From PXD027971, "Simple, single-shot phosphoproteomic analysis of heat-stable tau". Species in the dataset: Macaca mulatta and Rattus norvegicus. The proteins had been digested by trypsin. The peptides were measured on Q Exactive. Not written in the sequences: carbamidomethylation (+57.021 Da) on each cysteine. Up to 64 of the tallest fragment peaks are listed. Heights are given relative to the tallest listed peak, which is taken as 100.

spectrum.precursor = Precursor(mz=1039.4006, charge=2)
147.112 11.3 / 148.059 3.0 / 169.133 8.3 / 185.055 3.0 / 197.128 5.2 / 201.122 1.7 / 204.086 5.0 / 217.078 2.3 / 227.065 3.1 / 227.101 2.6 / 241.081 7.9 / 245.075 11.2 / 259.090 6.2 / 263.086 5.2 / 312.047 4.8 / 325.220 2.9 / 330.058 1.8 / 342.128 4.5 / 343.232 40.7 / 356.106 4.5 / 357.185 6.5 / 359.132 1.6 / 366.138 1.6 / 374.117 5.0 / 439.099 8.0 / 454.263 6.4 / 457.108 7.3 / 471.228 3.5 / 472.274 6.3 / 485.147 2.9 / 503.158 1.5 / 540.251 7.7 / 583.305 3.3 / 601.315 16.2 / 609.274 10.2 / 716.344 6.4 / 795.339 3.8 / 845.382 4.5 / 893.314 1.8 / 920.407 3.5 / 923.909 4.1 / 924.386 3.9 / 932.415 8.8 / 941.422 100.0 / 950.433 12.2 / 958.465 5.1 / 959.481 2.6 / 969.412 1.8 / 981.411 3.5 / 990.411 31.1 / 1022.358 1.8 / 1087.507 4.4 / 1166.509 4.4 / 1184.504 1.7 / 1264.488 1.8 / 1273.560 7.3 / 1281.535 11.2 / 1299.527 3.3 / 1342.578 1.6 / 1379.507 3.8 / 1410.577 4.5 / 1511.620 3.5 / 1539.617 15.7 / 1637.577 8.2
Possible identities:
1) AERGGS[Phospho]S[Phospho]GEELEDEEPVK | 99%
Elemental formula: C77H126N22O41P2; Share of listed intensity explained: 40%; Precursor neutral mass: 2076.787 Da; Residues the ladder does not order: A1-R3, G8-E9, P16-V17
Labelled peaks: 147.112 y1 +K, 343.232 y3 +PV, 472.274 y4 +E, 601.315 y5 +E, 716.344 y6 +D, 845.382 y7 +E, 958.465 y8 +L, 1087.507 y9 +E, 1273.560 y11 +GE, 357.185 b3 +AER, 471.228 b5 +GG, 325.220 y3-H2O, 454.263 y4-H2O, 583.305 y5-H2O, 1342.578 y12-H3PO4, 540.251 b6-H3PO4, 893.314 b9-H3PO4, 1022.358 b10-H3PO4, 1264.488 b12-H3PO4, 1379.507 b13-H3PO4, 1637.577 b15-H3PO4, 990.411 parent-H3PO4^2, 356.106 int EDE-H2O, 374.117 int EDE, 503.158 int EDEE